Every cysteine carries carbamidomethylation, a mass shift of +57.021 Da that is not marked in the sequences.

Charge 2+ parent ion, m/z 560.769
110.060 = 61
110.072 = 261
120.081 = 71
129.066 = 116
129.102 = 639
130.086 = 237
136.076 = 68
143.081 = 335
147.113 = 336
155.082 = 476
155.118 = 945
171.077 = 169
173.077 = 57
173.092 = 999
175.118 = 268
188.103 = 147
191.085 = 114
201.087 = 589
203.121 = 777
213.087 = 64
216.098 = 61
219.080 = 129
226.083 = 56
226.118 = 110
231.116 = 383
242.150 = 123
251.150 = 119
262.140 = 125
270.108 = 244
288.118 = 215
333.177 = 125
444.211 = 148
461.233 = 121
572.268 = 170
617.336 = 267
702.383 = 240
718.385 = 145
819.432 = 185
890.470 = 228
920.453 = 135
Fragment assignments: 147.11 is y1, 262.14 is y2, 333.18 is y3, 461.23 is y4, 702.38 is y6, 920.45 is y8, 201.09 is b2, 288.12 is b3, 129.10 is y1-H2O, 130.09 is y1-NH3, 444.21 is y4-NH3, 572.27 is y5-NH3, 270.11 is b3-H2O, 173.09 is a2
Leading candidate: AESMLQQADK
P(correct): 99%
Could also be: n/a
Chemical formula: C45H77N13O18S | Monoisotopic mass: 1119.5230 Da | Intensity explained: 43% | Bond coverage: 7 of 9 | Protein's organism: Homo sapiens | Observed mass: 1119.523 Da | Order taken from the database: A1-E2, L5-Q6
Apparently also in the isolation window: VMATTGGTNLR (2+, m/z 560.79): 175.12 is y1, 231.12 is b2, 617.34 is y6, 718.39 is y7, 819.43 is y8, 890.47 is y9

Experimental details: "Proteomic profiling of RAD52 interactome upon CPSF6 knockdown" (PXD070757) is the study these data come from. Taxonomy: Homo sapiens. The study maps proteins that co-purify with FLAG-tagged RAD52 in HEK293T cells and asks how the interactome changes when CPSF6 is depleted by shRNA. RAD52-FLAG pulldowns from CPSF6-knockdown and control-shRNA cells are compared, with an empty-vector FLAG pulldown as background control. Experimental condition: strain: HEK293T; material: cells; genotype: control shRNA; extract: anti-FLAG immunoprecipitation. Digestion was done with trypsin. Instrument: Q Exactive, HCD.